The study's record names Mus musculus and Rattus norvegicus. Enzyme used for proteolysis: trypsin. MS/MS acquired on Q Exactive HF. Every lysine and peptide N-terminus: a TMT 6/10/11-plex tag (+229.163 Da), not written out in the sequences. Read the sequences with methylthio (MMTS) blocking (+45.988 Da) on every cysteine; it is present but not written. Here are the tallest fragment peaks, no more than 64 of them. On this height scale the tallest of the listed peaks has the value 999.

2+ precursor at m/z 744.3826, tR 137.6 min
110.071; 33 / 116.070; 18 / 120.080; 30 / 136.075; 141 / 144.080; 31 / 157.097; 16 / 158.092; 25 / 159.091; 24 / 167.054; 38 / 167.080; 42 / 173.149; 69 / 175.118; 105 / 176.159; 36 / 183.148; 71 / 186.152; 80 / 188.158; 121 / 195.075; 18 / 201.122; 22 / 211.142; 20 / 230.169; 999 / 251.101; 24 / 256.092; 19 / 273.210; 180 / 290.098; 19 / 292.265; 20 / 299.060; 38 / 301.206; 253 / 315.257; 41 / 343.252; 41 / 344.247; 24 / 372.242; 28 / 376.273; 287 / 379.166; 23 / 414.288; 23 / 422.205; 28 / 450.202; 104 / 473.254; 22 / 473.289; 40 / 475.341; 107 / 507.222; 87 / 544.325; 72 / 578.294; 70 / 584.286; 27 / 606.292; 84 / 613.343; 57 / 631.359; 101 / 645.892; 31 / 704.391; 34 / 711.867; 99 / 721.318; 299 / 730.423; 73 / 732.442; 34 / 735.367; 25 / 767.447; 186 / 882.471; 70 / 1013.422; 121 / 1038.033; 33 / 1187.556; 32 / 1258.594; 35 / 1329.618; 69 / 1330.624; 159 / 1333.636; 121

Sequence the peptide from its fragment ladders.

Precursor record: m/z 744.3826 | charge 2+ | neutral mass 1486.751 Da.

y ladder, starting at 19.018 for water plus a proton, read from the C-terminus:
y1 376.273: +357.255 = K(+229.16)
y2 475.341: +99.068 = V
y4 767.447: +292.106 = tentatively E + Y, order unknown
y5 882.471: +115.024 = D
y ion 1187.556: +305.085 = tentatively C(+45.99) + R, order unknown
Remaining mass between the last y ion and MH+: 300.20 = A with the terminal +229.16

The b-ion series, read from the N-terminus, with a start of 1.007 (one proton):
b1 301.206: +300.199 = A with the terminal +229.16
b2 450.202: +148.996 = C(+45.99)
b3 507.222: +57.020 = G
b4 606.292: +99.070 = V
b5 721.318: +115.026 = D
b7 1013.422: +292.104 = tentatively E + Y, order unknown
From: last b ion; to: whole peptide (MH+ - H2O); difference: 456.33 = tentatively K(+229.16) + V, order unknown

Combined: ACGVD[gap 292.104]VK. These steps give only the mass of each gap.

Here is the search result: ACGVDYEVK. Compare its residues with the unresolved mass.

- YE: calculated 292.106, observed 292.104
Whole peptide: calculated 1486.757 Da, measured 1486.751.

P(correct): 0.99
Labelled peaks:
  136.075 Y immonium
  230.169 intact tag
  273.210 a1
  301.206 b1
  376.273 y1
  422.205 a2
  450.202 b2
  475.341 y2
  507.222 b3
  578.294 a4
  606.292 b4
  721.318 b5
  767.447 y4
  882.471 y5
  1013.422 b7
  1187.556 y8